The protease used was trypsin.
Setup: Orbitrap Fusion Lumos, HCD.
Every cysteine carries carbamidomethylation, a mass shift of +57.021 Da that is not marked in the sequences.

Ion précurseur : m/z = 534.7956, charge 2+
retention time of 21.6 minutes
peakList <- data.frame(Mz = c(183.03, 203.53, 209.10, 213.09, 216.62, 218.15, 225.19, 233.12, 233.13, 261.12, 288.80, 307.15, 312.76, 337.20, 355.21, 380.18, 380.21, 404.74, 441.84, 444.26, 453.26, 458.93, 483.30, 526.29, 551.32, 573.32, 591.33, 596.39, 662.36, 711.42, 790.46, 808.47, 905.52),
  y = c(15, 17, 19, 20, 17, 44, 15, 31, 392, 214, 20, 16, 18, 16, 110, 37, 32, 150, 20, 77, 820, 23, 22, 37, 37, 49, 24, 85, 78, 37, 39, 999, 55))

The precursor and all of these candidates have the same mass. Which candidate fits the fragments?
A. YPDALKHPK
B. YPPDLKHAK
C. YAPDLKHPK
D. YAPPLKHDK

Option B: YPPDLKHAK. Matches among the b and y ions: 5 for A, 10 for B, 2 for C and 2 for D.

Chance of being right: 99%
Fragment ions: y2 at 218.15 | y3 at 355.21 | y4 at 483.30 | y5 at 596.39 | y6 at 711.42 | y7 at 808.47 | y7++ at 404.74 | y8 at 905.52 | y8++ at 453.26 | b2 at 261.12 | y3-H2O at 337.20 | y7-H2O at 790.46 | y8-H2O++ at 444.26 | a2 at 233.13 | prec-NH3++ at 526.29 | internal-HA at 209.10 | internal-PD at 213.09 | internal-PPDLK at 551.32 | internal-PDLKH at 591.33 | internal-PDLKHA at 662.36